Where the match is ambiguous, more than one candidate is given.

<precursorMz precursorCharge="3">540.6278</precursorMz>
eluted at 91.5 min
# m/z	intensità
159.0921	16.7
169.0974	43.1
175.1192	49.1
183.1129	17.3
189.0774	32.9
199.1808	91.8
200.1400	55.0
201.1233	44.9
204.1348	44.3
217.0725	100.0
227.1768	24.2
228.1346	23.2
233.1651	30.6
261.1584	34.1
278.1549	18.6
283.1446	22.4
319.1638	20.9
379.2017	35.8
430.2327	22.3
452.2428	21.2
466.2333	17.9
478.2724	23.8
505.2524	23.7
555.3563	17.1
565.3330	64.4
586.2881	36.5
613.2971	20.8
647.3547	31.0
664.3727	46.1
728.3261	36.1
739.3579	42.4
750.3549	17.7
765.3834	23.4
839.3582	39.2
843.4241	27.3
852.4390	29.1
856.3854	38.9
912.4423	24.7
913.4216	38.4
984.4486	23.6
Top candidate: KEPPLYDLSVVTMK [near certain]
Modifications: none
Molecular formula: C74H122N16O22S
Calculated mass: 1618.8640 Da
Precursor error: -1.5 ppm
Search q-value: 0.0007
Protein's organism: Bombyx mori
Measured neutral mass: 1618.862 Da
Residues whose order the peaks leave open: K1-P4, Y6-D7, S9-V10, M13-K14
Peak labels: 565.3330 (b5) | 664.3727 (y6) | 169.0974 (b3-H2O^2) | 586.2881 (internal-PPLYD) | 379.2017 (y3) | 647.3547 (y6-NH3) | 843.4241 (b7) | 478.2724 (y4) | 452.2428 (b4) | 278.1549 (y2)

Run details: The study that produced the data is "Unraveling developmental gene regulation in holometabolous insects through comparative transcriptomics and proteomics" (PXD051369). Source species: Bombyx mori. Sample conditions: material: whole animal; time: egg, freshly laid (white); stage: egg. Enzymatic digestion was performed using trypsin. Mass spectrometer: Orbitrap Exploris 480. Fragmentation method: HCD.